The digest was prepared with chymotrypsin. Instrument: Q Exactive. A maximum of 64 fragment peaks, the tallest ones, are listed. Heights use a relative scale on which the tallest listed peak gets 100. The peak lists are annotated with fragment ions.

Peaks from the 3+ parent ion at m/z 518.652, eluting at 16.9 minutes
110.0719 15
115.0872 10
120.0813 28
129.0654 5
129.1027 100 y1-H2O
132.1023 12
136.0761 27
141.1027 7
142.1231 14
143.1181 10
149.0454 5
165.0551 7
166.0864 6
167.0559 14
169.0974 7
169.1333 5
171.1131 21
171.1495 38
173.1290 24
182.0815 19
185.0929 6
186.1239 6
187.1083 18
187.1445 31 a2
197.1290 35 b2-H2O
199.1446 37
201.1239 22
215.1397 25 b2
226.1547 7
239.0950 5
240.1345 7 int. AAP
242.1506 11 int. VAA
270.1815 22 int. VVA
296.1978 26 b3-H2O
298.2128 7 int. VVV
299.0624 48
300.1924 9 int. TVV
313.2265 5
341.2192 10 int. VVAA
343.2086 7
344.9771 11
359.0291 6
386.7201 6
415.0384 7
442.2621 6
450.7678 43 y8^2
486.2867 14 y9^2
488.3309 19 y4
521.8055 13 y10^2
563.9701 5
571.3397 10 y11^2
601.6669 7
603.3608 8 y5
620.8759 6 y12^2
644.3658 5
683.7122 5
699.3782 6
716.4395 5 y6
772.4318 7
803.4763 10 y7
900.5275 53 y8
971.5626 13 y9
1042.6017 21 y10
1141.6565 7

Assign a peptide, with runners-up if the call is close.
ITVVVAAPSLDGKRK - firm, 99%

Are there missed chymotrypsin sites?
1, namely after L10.

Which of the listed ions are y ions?
y4, y5, y6, y7, y8, y9, y10, y11 and y12.